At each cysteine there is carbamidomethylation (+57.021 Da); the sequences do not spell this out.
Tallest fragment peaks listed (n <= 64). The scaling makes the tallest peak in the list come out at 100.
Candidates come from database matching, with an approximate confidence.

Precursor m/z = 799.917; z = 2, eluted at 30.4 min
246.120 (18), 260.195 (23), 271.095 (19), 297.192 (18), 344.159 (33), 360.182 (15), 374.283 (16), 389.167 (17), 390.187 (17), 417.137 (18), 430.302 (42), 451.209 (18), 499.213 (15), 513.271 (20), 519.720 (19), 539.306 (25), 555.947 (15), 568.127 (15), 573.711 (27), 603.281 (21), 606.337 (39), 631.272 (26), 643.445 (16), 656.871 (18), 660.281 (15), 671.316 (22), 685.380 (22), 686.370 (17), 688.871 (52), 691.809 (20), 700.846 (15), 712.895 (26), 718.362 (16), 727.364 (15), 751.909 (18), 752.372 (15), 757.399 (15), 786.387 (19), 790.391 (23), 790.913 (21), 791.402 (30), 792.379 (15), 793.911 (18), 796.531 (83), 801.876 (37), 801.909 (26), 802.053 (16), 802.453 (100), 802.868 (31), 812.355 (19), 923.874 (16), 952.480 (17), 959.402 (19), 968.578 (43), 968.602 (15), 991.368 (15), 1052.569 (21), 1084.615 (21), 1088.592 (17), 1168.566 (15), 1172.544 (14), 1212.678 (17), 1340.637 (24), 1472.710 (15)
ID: SSNVQDGDRPLGILK (prob. 0.98)
Formula: C67H115N21O24
Calculated monoisotopic mass: 1597.8424 Da
Matched intensity: 27%
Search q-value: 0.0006
Neutral mass: 1597.819 Da
Order not fixed by the main ion series: N3-V4, Q5-D6, G7-D8, P10-L11, G12-I13, L14-K15
Fragment ions:
m/z 796.53: y7
m/z 968.58: y9
m/z 430.30: y4
m/z 606.34: y11²⁺
m/z 791.40: precursor-NH3²⁺
m/z 712.90: y13²⁺
m/z 631.27: b6
m/z 260.20: y2
m/z 790.91: precursor-H2O²⁺
m/z 519.72: b10-H2O²⁺
m/z 959.40: b9
m/z 718.36: b14-NH3²⁺
m/z 499.21: b5-NH3

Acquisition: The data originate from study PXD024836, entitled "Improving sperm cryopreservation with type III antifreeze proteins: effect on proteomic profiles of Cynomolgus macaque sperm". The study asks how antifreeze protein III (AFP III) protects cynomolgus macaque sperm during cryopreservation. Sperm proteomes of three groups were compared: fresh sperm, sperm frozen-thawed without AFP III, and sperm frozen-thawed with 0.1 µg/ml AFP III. Sample conditions: organism: Macaca fascicularis; material: sperm. Enzymatic digestion was performed using trypsin. The measurements were made on timsTOF Pro.